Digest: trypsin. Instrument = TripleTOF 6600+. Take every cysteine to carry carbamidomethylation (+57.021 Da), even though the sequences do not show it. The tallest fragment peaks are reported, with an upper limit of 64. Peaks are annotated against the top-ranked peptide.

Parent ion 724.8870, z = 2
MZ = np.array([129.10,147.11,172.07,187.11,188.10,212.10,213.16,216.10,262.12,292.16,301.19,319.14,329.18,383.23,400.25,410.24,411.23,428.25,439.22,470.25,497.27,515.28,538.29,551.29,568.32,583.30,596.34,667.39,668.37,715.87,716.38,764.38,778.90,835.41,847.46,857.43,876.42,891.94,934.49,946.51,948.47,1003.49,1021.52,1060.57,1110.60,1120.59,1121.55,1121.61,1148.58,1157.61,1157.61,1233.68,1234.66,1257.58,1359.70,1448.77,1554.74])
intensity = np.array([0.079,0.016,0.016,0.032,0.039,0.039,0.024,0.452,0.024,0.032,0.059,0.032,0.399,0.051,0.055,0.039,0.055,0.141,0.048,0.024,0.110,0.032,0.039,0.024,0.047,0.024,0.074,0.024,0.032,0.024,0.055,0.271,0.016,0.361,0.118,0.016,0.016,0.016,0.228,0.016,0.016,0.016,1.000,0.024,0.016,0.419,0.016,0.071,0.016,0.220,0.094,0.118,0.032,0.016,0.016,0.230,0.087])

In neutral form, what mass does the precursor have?
(m/z − 1.00728) × 2 = 1447.759 Da.

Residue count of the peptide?
Number of residues: 13.

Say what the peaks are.
439.22,y3
538.29,y4
764.38,y6
835.41,y7
934.49,y8
1021.52,y9
1120.59,y10
1233.68,y11
216.10,b2
329.18,b3
428.25,b4
515.28,b5
1003.49,y9-H2O
410.24,b4-H2O
497.27,b5-H2O
596.34,b6-H2O
667.39,b7-H2O
188.10,a2
301.19,a3
715.87,prec-H2O(2+)
716.38,prec-NH3(2+)
187.11,int. VS

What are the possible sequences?
TNLVSVAPEVYEK 0.99

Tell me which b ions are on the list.
b2, b3, b4 and b5.